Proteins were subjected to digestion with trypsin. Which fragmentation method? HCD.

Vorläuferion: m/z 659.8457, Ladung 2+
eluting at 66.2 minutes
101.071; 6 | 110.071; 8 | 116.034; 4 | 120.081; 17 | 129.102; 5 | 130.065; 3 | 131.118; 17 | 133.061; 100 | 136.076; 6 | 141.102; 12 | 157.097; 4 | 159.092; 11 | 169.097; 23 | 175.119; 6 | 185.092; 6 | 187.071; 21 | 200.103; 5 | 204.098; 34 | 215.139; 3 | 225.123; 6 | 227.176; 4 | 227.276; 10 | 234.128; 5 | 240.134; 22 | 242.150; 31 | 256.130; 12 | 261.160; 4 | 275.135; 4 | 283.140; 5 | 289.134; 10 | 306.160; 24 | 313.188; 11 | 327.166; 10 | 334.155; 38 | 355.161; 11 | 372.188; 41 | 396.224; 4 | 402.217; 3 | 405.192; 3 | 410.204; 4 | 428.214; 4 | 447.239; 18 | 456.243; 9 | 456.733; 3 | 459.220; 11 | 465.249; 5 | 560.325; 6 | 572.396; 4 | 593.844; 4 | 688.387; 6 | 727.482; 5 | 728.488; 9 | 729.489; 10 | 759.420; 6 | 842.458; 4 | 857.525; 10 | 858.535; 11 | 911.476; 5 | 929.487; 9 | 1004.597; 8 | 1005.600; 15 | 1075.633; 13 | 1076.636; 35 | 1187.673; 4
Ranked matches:
- WFILQATSPAAN (0.99)
Modified residues: none
Chemical formula: C62H91N15O17
Mass error: +3.9 ppm
Neutral mass: 1317.677 Da
Termini: one end was not made by the enzyme
Order not fixed by the main ion series: W1-F2
Interpreted peaks: 133.061 -> y1+, 204.098 -> y2+, 275.135 -> y3+, 372.188 -> y4+, 459.220 -> y5+, 334.155 -> b2+, 447.239 -> b3+, 560.325 -> b4+, 688.387 -> b5+, 759.420 -> b6+, 116.034 -> y1-NH3+, 187.071 -> y2-NH3+, 355.161 -> y4-NH3+, 842.458 -> b7-H2O+, 929.487 -> b8-H2O+, 306.160 -> a2+, 141.102 -> PA-CO internal, 157.097 -> SP-CO internal, 169.097 -> PA internal, 185.092 -> SP internal, 200.103 -> QA internal, 227.176 -> IL internal, 240.134 -> PAA internal, 242.150 -> LQ internal, 256.130 -> SPA internal, 261.160 -> FI internal, 313.188 -> LQA internal, 327.166 -> SPAA internal, 101.071 -> Q immonium, 120.081 -> F immonium, 159.092 -> W immonium